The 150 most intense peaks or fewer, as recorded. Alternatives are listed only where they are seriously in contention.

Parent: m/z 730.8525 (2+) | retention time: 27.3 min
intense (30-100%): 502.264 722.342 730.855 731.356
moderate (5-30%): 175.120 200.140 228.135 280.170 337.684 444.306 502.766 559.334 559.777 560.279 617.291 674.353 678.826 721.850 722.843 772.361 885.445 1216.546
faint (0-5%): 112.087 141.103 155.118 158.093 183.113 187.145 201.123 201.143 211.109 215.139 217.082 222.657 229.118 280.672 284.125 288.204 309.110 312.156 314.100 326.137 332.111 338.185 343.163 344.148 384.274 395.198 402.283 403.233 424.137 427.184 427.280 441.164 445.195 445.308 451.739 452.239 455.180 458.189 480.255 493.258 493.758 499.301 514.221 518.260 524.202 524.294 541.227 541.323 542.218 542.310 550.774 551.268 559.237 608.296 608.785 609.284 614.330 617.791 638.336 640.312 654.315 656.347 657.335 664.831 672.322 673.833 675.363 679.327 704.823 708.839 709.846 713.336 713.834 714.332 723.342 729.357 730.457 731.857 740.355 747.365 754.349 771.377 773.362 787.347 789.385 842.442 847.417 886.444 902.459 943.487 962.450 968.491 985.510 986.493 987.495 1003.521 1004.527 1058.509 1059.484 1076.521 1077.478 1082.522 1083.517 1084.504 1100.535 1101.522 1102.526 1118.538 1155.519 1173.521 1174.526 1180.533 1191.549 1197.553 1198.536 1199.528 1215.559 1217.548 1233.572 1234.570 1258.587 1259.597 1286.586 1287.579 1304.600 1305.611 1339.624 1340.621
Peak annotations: imm(R-NH3) (112.087) | y1-NH3 (158.093) | y1 (175.120) | int TI-CO (187.145) | a2 (200.140) | int LD-CO (201.123) | a2 iso1 (201.143) | b2-NH3 (211.109) | int TI (215.139) | int DT (217.082) | b2 (228.135) | int LD (229.118) | y2 (288.204) | int DDT-H2O (314.100) | b3-NH3 (326.137) | int DDT (332.111) | b3 (343.163) | int LDD (344.148) | y6²⁺ (395.198) | y3-NH3 (427.280) | b4-NH3 (441.164) | y3 (444.306) | int LDDT (445.195) | y3 iso1 (445.308) | y7²⁺ (451.739) | y7²⁺ iso1 (452.239) | b4 (458.189) | y8-H2O²⁺ (493.258) | y8-H2O²⁺ iso1 (493.758) | y8²⁺ (502.264) | y8²⁺ iso1 (502.766) | b5-H2O (541.227) | y4-H2O (541.323) | y4-NH3 (542.310) | y9-H2O²⁺ (550.774) | y9-NH3²⁺ (551.268) | b5 (559.237) | y4 (559.334) | y9²⁺ (559.777) | y9²⁺ iso1 (560.279) | y10²⁺ (617.291) | y10²⁺ iso1 (617.791) | b6-H2O (654.315) | y5-H2O (656.347) | y5-NH3 (657.335) | y11-H2O²⁺ (664.831) | b6 (672.322) | y11²⁺ (673.833) | precursor-H2O²⁺ (721.850) | precursor-NH3²⁺ (722.342) | precursor-NH3²⁺ iso1 (722.843) | precursor-NH3²⁺ iso2 (723.342) | precursor²⁺ (730.855) | precursor²⁺ iso1 (731.356) | precursor²⁺ iso2 (731.857) | y6-H2O (771.377) | y6-NH3 (772.361) | y6-NH3 iso1 (773.362) | b7 (787.347) | y6 (789.385) | y7-NH3 (885.445) | y7-NH3 iso1 (886.444) | y8-H2O (985.510) | y8-NH3 (986.493) | y8-NH3 iso1 (987.495) | y8 (1003.521) | y8 iso1 (1004.527) | y9-H2O (1100.535) | y9-NH3 (1101.522) | y9-NH3 iso1 (1102.526) | y9 (1118.538) | y10-H2O (1215.559) | y10-NH3 (1216.546) | y10-NH3 iso1 (1217.548) | y10 (1233.572) | y10 iso1 (1234.570) | a11 (1258.587) | a11 iso1 (1259.597) | b11 (1286.586) | b11 iso1 (1287.579)
Best hit: NLDDTIDDDRLR [0.99]
Molecular formula: C58H97N19O25
Calculated mass: 1459.6903 Da
Mass error: +0.1 ppm
Explained intensity: 80%
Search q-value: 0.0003
Organism: Drosophila melanogaster
Precursor neutral mass: 1459.690 Da
Order not shown by the fragments: none

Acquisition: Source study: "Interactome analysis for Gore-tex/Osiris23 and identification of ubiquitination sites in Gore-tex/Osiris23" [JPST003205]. The sample comes from Drosophila melanogaster. The study asks how the ER protein Gore-tex/Osiris23 (Gox) drives nanopore formation in Drosophila olfactory hair cuticle through ER-phagy and endocytosis. Affinity purification mass spectrometry of tagged Gox expressed in S2 cells was used to find interacting proteins, and a PTM analysis mapped Gox ubiquitination sites. Sample conditions: strain: Schneider 2 (S2) cells; material: cultured cells; medium: Sf-900II serum-free medium. The digestion used trypsin.